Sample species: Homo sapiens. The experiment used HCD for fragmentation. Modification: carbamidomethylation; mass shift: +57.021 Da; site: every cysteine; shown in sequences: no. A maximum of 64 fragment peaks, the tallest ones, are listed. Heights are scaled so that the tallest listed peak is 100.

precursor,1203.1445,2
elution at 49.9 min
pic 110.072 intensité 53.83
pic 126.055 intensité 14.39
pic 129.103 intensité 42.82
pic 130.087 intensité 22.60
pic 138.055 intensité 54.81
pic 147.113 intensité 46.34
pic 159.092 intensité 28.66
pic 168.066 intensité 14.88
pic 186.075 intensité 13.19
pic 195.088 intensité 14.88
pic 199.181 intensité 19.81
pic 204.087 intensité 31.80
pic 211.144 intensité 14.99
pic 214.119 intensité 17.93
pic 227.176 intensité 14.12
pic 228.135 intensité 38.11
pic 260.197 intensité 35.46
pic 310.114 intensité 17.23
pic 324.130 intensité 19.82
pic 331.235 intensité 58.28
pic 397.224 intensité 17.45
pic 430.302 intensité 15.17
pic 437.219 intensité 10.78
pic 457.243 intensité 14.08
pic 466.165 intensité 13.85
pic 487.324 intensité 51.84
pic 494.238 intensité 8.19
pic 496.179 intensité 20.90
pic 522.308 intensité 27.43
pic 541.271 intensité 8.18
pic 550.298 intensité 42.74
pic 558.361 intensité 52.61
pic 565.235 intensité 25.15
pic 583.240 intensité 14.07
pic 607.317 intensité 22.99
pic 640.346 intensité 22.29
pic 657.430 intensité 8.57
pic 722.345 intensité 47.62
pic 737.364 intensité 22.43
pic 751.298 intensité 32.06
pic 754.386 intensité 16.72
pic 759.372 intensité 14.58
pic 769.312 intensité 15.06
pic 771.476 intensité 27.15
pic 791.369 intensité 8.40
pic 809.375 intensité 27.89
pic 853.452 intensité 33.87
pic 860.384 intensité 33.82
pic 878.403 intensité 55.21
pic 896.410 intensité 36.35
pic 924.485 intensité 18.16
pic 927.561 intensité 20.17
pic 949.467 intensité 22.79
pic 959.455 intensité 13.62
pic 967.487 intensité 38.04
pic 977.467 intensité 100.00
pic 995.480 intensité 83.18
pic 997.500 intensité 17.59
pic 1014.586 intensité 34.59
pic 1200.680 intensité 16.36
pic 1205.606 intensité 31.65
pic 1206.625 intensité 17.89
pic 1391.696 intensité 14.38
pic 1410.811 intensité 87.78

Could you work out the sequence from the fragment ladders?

The precursor's neutral mass is 2404.274 Da, given m/z 1203.1445 and charge 2+.

y series, read from the C-terminus, beginning at water plus a proton (19.018):
y1 147.113: +128.095 = K
y2 260.197: +113.084 = L/I
y3 331.235: +71.038 = A
y4 430.302: +99.067 = V
y5 487.324: +57.022 = G
y6 558.361: +71.037 = A
y7 657.430: +99.069 = V
y8 771.476: +114.046 = N
y ion 927.561: +156.085 = a gap that could be R, or G + V
y ion 1014.586: +87.025 = S
y ion 1200.680: +186.094 = W
y ion 1410.811: +210.131 = a gap that could be L/I + P
Step from the last y ion to MH+: 994.47 = unidentified residues

b series read N-terminus first; origin at a proton (1.007):
b2 227.176: +226.169 = maybe L/I + L/I
b ion 550.298: +323.122 = a gap that could be H + W
b ion 607.317: +57.019 = G
b ion 722.345: +115.028 = D
b ion 809.375: +87.030 = S
b ion 896.410: +87.035 = S
b ion 995.480: +99.070 = V
b ion 1205.606: +210.126 = a gap that could be L/I + P
b ion 1391.696: +186.090 = W

What the steps support is (226.169 Da)(323.122 Da)GDSSV(210.126 Da)WS(156.085 Da)NVAGVALK; they leave the rest open. L is written for L/I.

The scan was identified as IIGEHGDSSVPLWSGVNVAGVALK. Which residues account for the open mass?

226.169: II, 226.168 by calculation
323.122: GEH, 323.123 by calculation
210.126: PL, 210.137 by calculation
156.085: GV, 156.090 by calculation
Whole peptide: calculated 2404.275 Da, measured 2404.274.

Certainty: 99%
Interpreted peaks:
147.113  y1
260.197  y2
331.235  y3
430.302  y4
487.324  y5
558.361  y6
657.430  y7
771.476  y8
927.561  y10
1014.586  y11
1200.680  y12
1410.811  y14
227.176  b2
550.298  b5
607.317  b6
722.345  b7
809.375  b8
896.410  b9
995.480  b10
1205.606  b12
1391.696  b13
129.103  y1-H2O
130.087  y1-NH3
791.369  b8-H2O
878.403  b9-H2O
977.467  b10-H2O
759.372  b15-H2O(2+)
199.181  a2
522.308  a5
967.487  a10
195.088  internal-HG
211.144  internal-PL
214.119  internal-VN
228.135  internal-VAG
310.114  internal-HGD
324.130  internal-GEH
397.224  internal-PLW
640.346  internal-PLWSGV
110.072  immonium H
159.092  immonium W